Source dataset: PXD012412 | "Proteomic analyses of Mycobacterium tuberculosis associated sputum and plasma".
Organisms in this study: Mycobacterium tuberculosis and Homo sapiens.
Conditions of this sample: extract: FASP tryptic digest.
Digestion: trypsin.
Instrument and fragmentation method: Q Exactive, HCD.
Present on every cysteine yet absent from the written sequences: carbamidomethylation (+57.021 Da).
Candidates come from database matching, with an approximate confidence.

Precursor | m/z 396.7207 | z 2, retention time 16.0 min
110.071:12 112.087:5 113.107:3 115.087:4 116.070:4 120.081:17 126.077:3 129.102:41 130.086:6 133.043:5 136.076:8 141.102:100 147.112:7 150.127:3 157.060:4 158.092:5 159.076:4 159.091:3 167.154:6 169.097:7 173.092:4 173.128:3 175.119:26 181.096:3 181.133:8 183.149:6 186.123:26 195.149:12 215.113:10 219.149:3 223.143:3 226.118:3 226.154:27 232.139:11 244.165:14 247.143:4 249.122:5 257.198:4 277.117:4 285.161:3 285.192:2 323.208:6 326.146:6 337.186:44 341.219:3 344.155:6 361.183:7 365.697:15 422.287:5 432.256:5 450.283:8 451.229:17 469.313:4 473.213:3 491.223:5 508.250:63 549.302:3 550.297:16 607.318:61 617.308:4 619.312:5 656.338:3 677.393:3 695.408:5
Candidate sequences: {"GKVFGER": "fairly confident"}
Elemental formula: C35H57N11O10 | Monoisotopic mass: 791.4290 Da | Precursor mass error: -2.7 ppm | Bonds covered: 4 of 6 | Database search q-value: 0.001 | From protein: Trifunctional enzyme subunit alpha, mitochondrial (HADHA, P40939) | Residues: 604-610 | Taxon: Homo sapiens | Residues whose order the peaks leave open: G1-K2, G5-E6
Ion assignments:
110.071 12 n/a
112.087 5 R-NH3 immonium
113.107 3 n/a
115.087 4 n/a
116.070 4 n/a
120.081 17 F immonium
126.077 3 n/a
129.102 41 n/a
130.086 6 n/a
133.043 5 n/a
136.076 8 n/a
141.102 100 n/a
147.112 7 n/a
150.127 3 n/a
157.060 4 n/a
158.092 5 y1-NH3
159.076 4 n/a
159.091 3 n/a
167.154 6 n/a
169.097 7 b2-NH3
173.092 4 n/a
173.128 3 n/a
175.119 26 y1
181.096 3 n/a
181.133 8 n/a
183.149 6 n/a
186.123 26 b2
195.149 12 n/a
215.113 10 n/a
219.149 3 n/a
223.143 3 n/a
226.118 3 n/a
226.154 27 n/a
232.139 11 n/a
244.165 14 n/a
247.143 4 n/a
249.122 5 n/a
257.198 4 a3
277.117 4 n/a
285.161 3 n/a
285.192 2 b3
323.208 6 n/a
326.146 6 n/a
337.186 44 n/a
341.219 3 n/a
344.155 6 y3-NH3
361.183 7 y3
365.697 15 n/a
422.287 5 n/a
432.256 5 b4
450.283 8 n/a
451.229 17 n/a
469.313 4 n/a
473.213 3 n/a
491.223 5 y4-NH3
508.250 63 y4
549.302 3 n/a
550.297 16 n/a
607.318 61 y5
617.308 4 n/a
619.312 5 n/a
656.338 3 n/a
677.393 3 n/a
695.408 5 n/a